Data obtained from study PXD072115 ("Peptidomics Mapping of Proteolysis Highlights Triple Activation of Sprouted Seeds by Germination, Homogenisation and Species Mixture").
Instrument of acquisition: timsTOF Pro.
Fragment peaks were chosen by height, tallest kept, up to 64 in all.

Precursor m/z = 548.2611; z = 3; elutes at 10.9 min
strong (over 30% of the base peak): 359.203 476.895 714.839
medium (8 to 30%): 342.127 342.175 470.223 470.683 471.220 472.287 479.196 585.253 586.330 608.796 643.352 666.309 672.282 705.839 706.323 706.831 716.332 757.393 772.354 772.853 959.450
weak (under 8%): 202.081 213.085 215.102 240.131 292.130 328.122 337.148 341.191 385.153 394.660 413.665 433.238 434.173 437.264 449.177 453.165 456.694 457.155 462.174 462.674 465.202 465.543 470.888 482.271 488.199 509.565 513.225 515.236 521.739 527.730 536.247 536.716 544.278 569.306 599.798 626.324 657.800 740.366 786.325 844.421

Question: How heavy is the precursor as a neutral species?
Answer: In daltons, 1641.761, from (m/z − 1.00728) × 3.

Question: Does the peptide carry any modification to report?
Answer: No, nothing to report.

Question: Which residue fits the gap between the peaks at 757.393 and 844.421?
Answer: A gap of 87.028 fits serine (S), residue mass 87.032.

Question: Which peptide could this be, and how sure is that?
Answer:
1. VDPDEKDSNGNLPSR, 99%

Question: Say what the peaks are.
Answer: 359.203 [y(3) +PSR], 472.287 [y(4) +L], 586.330 [y(5) +N], 643.352 [y(6) +G], 757.393 [y(7) +N], 844.421 [y(8) +S], 959.450 [y(9) +D], 544.278 [y(10)^2+ +K], 608.796 [y(11)^2+ +E], 666.309 [y(12)^2+ +D], 714.839 [y(13)^2+ +P], 476.895 [y(13)^3+], 772.354 [y(14)^2+ +D], 515.236 [y(14)^3+], 215.102 [b(2) +VD], 341.191 [y(3)-H2O], 342.175 [y(3)-NH3], 569.306 [y(5)-NH3], 626.324 [y(6)-NH3], 740.366 [y(7)-NH3], 471.220 [y(9)-H2O^2+], 599.798 [y(11)-H2O^2+], 657.800 [y(12)-NH3^2+], 705.839 [y(13)-H2O^2+], 706.323 [y(13)-NH3^2+], 202.081 [SN internal], 213.085 [DP internal], 342.127 [PDE internal], 457.155 [DPDE internal], 470.223 [PDEK internal], 488.199 [DEKD internal], 585.253 [PDEKD internal], 672.282 [PDEKDS internal], 706.831 [y(13)-NH3^2+ 13C], 772.853 [y(14)^2+ 13C]